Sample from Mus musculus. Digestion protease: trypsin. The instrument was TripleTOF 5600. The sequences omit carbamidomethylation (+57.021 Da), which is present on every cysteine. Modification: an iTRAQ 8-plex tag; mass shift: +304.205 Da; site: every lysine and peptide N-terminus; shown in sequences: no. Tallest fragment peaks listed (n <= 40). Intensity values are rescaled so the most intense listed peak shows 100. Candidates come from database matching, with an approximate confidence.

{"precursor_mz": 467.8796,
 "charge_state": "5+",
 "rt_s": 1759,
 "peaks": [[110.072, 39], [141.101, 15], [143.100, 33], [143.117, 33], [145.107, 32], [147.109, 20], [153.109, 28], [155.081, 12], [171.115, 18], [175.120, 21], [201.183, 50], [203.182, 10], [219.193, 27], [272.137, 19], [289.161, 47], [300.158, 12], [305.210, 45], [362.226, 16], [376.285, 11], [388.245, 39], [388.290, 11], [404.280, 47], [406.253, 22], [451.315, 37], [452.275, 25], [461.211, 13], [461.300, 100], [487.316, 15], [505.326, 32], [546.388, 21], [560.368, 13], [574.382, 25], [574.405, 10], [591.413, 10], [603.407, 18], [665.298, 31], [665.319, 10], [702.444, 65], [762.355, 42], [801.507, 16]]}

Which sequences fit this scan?
VGLQVVAVKAPGFGDNR
Assignment confidence: 99%

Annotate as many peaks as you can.
175.120: y1
289.161: y2
461.211: y4
665.298: y6
762.355: y7
404.280: b1
461.300: b2
574.382: b3
702.444: b4
801.507: b5
272.137: y2-NH3
376.285: a1
546.388: a3
155.081: int PG
305.210: tag ion